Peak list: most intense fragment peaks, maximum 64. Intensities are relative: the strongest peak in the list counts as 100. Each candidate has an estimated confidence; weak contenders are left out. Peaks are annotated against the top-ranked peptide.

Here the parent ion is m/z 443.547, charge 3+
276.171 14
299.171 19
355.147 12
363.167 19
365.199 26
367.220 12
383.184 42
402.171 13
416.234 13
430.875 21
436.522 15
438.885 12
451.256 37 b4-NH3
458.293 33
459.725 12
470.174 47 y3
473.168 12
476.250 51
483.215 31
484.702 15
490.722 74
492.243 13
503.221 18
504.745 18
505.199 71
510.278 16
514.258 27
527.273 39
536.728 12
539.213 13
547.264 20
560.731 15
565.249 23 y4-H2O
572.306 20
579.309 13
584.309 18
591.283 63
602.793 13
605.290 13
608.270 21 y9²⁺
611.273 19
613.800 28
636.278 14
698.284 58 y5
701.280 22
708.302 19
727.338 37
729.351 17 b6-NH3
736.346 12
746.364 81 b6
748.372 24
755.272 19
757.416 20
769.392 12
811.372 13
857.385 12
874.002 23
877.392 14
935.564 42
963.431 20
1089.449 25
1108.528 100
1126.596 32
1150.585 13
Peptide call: LKPEYDIM(+31.99)C(+57.02)K
Estimated confidence: very weak
Other contenders: nothing close
Measured neutral mass: 1327.619 Da

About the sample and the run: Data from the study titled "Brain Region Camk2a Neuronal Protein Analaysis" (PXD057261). Species of origin: Mus musculus. The sample: extract: BONCAT-labelled protein enrichment (DBCO beads). Peptides were generated by digestion with trypsin. Which instrument? timsTOF Pro.